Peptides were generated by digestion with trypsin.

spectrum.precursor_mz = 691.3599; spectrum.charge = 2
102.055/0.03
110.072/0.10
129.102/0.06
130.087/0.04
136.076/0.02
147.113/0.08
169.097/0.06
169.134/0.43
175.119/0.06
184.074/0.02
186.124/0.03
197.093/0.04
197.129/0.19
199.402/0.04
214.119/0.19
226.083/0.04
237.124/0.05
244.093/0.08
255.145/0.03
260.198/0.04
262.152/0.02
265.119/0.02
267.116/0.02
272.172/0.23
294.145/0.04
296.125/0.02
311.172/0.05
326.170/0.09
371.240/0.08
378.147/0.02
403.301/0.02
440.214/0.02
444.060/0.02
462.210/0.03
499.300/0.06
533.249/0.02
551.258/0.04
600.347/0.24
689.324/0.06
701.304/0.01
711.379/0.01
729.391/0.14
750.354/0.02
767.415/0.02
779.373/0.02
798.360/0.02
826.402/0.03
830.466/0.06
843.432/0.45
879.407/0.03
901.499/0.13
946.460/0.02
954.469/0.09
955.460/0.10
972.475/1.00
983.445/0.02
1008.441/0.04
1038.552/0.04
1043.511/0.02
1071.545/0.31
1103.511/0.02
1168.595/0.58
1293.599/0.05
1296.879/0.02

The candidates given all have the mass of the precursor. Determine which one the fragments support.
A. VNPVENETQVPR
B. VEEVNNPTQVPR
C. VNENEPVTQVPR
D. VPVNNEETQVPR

(A)
Matched b and y ions per candidate: 12 for A, 5 for B, 7 for C and 8 for D.

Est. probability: 99%
Matched peaks:
- y8, 972.48
- y10, 1168.60
- y7, 843.43
- int(PV-CO), 169.13
- y9, 1071.55
- y5, 600.35
- y2, 272.17
- b2, 214.12
- int(PV), 197.13
- y6, 729.39
- int(PVE), 326.17
- y8-H2O, 954.47
- y3, 371.24
- int(EN), 244.09
- y1, 175.12
- y4, 499.30
- b3, 311.17
- b2-NH3, 197.09
- int(EN-H2O), 226.08
- b3-NH3, 294.15
- y2-NH3, 255.15
- y7-NH3, 826.40
- imm(E), 102.06
- a2, 186.12
- int(NPVE), 440.21
- y6-H2O, 711.38